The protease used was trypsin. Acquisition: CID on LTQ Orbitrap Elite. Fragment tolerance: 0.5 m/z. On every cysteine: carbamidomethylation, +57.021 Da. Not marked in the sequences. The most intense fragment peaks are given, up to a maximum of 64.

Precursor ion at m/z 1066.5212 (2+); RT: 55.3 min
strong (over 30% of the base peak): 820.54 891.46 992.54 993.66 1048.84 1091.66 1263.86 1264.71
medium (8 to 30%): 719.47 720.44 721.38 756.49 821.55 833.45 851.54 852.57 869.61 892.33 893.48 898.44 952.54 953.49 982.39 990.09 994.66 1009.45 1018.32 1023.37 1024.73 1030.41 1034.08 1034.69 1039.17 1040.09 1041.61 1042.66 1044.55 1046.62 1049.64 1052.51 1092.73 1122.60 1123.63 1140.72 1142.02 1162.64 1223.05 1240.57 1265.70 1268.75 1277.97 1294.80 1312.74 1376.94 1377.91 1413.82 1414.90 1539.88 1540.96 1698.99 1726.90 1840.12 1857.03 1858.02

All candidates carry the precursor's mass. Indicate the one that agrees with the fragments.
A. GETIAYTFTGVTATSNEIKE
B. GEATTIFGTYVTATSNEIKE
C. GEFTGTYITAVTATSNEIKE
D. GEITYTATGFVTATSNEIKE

Candidate C. Looking at matched b and y ions, we get 10 for A, 11 for B, 16 for C and 10 for D.

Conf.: 0.99
Annotated peaks:
- 719.47: y6
- 720.44: y6+i
- 756.49: b7
- 820.54: y7
- 821.55: y7+i
- 851.54: b8-18
- 852.57: b8-18+i
- 869.61: b8
- 891.46: y8
- 892.33: y8+i
- 952.54: b9-18
- 953.49: b9-18+i
- 992.54: y9
- 993.66: y9+i
- 1041.61: b10
- 1042.66: b10+i
- 1091.66: y10
- 1092.73: y10+i
- 1122.60: b11-18
- 1123.63: b11-18+i
- 1140.72: b11
- 1162.64: y11
- 1263.86: y12
- 1294.80: b13-18
- 1312.74: b13
- 1376.94: y13
- 1377.91: y13+i
- 1413.82: b14
- 1539.88: y14
- 1540.96: y14+i
- 1726.90: b17-17
- 1857.03: b18
- 1858.02: b18+i